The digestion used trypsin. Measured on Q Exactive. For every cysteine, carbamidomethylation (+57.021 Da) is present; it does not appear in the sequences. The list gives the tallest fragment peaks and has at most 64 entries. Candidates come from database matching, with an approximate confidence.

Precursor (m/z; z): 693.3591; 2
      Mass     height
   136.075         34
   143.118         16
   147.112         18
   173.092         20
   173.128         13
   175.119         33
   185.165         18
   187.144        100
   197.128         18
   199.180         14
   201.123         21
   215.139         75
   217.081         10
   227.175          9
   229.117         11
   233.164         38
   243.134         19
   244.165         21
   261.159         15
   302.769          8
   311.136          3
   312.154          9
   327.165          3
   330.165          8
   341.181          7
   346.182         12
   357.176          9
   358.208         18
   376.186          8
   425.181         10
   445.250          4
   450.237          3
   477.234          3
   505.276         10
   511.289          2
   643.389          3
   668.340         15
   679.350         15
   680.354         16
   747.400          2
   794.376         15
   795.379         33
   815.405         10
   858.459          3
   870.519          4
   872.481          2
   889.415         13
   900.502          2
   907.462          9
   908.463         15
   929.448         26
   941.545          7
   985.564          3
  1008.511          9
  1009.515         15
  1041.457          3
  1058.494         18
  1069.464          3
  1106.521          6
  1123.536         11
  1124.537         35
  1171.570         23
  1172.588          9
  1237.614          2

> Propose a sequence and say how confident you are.
TLLENFYFNPK
Match probability: 99%
Alternatives: n/a

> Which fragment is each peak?
136.075 Y immonium | 147.112 y1 | 187.144 a2 | 197.128 b2-H2O | 199.180 int. LL-CO | 215.139 b2 | 227.175 int. LL | 243.134 int. LE | 244.165 y2 | 311.136 int. FY | 341.181 y3-NH3 | 357.176 int. LEN | 358.208 y3 | 425.181 int. NFY | 505.276 y4 | 668.340 y5 | 815.405 y6 | 929.448 y7 | 1041.457 y8-NH3 | 1058.494 y8 | 1124.537 b9-H2O | 1171.570 y9